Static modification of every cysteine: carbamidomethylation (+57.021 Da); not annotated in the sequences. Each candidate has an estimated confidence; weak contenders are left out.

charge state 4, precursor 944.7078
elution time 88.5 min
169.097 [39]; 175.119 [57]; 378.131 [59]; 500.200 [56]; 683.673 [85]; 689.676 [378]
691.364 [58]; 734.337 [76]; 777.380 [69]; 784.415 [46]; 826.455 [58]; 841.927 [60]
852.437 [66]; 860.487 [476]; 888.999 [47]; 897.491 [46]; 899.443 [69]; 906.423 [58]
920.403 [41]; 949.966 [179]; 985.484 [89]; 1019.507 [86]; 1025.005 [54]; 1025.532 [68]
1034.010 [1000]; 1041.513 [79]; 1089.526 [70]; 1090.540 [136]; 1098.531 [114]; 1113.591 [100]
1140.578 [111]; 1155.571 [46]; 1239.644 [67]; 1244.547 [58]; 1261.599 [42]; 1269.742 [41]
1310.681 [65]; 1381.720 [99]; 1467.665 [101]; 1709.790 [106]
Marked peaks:
169.097	internal-PA
175.119	y1
378.131	internal-FDD
500.200	internal-PATDD
689.676	y20+++
691.364	y13++
734.337	b12++
777.380	b6
784.415	y15++
826.455	y7
841.927	y16++
897.491	y8
899.443	y17++
906.423	b7
949.966	y18++
985.484	y19++
1019.507	b8
1025.005	y20-H2O++
1034.010	y20++
1089.526	y21-H2O++
1090.540	b9
1098.531	y21++
1140.578	y10
1239.644	y11
1310.681	y12
1381.720	y13
1467.665	b12
1709.790	b14
Sequence: YKEENIELAFDDLEPATDDSVAAVDQASHQSLVR
Estimated confidence: 99%
Modifications: none
Formula: C162H251N43O61
Theoretical neutral mass: 3774.7861 Da
Precursor mass error: +4.2 ppm

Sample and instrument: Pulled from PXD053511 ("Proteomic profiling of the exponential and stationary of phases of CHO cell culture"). Organism(s): Cricetulus griseus. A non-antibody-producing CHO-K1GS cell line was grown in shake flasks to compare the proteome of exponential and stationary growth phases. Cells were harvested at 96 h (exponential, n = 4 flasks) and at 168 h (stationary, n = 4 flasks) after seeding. Conditions of this sample: strain: CHO-K1GS (non-antibody producing); material: cell pellet; medium: CD FortiCHO with 4 mM L-glutamine; treatment: cycloheximide before harvest; dose: 100 µg/ml for 5 min; time: 96 h (exponential phase). The protease here was trypsin. Which instrument and fragmentation? Orbitrap Eclipse and HCD.